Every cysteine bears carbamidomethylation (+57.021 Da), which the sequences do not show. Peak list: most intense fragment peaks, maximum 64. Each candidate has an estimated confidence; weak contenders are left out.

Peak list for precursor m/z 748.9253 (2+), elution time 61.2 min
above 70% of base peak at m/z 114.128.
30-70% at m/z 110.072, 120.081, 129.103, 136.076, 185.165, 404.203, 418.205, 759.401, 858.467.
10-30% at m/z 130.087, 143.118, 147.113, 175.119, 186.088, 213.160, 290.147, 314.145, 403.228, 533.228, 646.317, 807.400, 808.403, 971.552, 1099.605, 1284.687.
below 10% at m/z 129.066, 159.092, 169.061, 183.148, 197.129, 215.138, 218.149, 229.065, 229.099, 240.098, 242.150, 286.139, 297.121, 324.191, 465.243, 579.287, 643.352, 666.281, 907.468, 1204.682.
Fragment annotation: 175.119: y1 +R, 418.205: y4 +GGE, 533.228: y5 +D, 646.317: y6 +L, 759.401: y7 +L, 858.467: y8 +V, 971.552: y9 +L, 1099.605: y10 +Q, 1284.687: y12 +GQ, 213.160: b2 +LV, 185.165: a2, 286.139: int(LDG), 314.145: int(GQQ)
Peptide matches:
#1 LVGQQLVLLDGGER	0.99
Elemental formula: C65H113N19O21 | Theoretical neutral mass: 1495.8358 Da | Precursor error: +0.1 ppm | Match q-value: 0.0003 | Measured neutral mass: 1495.836 Da

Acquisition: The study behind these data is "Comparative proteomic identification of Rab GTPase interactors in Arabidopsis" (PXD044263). Species: Arabidopsis thaliana. Recorded for this sample: strain: Col-0; material: roots; treatment: naphthyl acetic acid; dose: 5 µM; time: 3 days after treatment (17 days growth); medium: 0.3x Murashige and Skoog, 1% sucrose, liquid; extract: anti-GFP co-immunoprecipitation of crosslinked microsomes. The protein sample was treated with trypsin for digestion. Instrument for these spectra: Q Exactive.